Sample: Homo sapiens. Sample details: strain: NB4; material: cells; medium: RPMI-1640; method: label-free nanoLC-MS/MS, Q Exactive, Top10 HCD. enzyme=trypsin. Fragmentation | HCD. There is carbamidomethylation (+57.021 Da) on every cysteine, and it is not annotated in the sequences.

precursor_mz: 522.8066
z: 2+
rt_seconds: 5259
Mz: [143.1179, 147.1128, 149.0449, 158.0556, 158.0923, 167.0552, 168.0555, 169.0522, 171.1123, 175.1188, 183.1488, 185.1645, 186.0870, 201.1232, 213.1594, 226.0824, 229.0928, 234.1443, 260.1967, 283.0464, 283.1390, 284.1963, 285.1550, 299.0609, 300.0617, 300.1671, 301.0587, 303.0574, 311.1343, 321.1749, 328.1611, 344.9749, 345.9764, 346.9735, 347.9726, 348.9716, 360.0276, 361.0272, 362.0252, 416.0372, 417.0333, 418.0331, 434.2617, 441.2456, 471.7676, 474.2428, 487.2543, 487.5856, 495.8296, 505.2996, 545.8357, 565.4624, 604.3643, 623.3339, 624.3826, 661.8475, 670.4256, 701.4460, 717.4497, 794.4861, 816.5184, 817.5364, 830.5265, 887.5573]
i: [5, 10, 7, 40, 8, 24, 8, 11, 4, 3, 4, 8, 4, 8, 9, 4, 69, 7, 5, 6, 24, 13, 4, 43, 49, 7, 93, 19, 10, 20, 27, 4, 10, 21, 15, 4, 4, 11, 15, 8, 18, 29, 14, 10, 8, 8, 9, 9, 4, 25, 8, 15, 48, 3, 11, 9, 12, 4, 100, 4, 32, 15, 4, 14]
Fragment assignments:
y1+ +K 147.1128
y2+ +S 234.1443
y3+ +S 321.1749
y4+ +L 434.2617
y5+ +A 505.2996
y6+ +V 604.3643
y7+ +I 717.4497
y8+ +V 816.5184
y9+ +A 887.5573
b1+ +(carb)-N 158.0556
b2+ +A 229.0928
b3+ +V 328.1611
b4+ +I 441.2456
b3-NH3+ 311.1343
a3+ 300.1671
int. AV-CO 143.1179
int. AV 171.1123
int. VI-CO 185.1645
int. LS 201.1232
int. VI 213.1594
int. AVI 284.1963
Peptide matches: {"(carb)-NAVIVALSSK": "99%"}
Formula: C45H81N13O15
Calculated monoisotopic mass: 1043.5975 Da
Explained intensity: 45%
Cleavages seen: 9 of 9
From protein: Ubiquitin-conjugating enzyme E2 K (UBE2K, P61086)
Taxon: Homo sapiens